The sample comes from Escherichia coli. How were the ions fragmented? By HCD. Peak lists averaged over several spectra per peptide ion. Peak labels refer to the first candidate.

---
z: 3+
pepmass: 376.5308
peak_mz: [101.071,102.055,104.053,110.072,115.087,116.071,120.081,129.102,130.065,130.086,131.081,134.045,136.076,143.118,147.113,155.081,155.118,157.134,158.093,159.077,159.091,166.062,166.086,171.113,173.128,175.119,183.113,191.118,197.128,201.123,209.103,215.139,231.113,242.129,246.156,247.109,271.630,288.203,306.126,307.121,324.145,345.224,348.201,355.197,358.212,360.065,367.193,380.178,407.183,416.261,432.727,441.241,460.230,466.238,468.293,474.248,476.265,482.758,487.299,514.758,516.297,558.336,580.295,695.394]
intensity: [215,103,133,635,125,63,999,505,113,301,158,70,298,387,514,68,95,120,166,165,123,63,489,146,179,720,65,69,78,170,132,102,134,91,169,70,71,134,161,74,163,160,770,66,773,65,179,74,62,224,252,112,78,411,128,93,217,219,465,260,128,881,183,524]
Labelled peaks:
101.071	immonium Q
104.053	immonium M
110.072	immonium H
158.093	y_1-NH3
159.091	immonium W
175.119	y_1
183.113	b_2-CH4SO
247.109	b_2
288.203	y_2
348.201	y_6(2+)
355.197	precursor-CH4SO(3+)
416.261	y_3
432.727	y_7-NH3(2+)
441.241	y_7(2+)
482.758	y_8-CH4SO(2+)
487.299	y_4
514.758	y_8(2+)
558.336	y_5
695.394	y_6
Candidate sequences: {"VM[Oxidation]WHAAQIR": 0.98}
Mods: oxidation on M2
Elemental formula: C50H78N16O12S
Theoretical neutral mass: 1126.5706 Da
Bond coverage: 8 of 8
Source protein: Glutathione reductase (gor, P06715)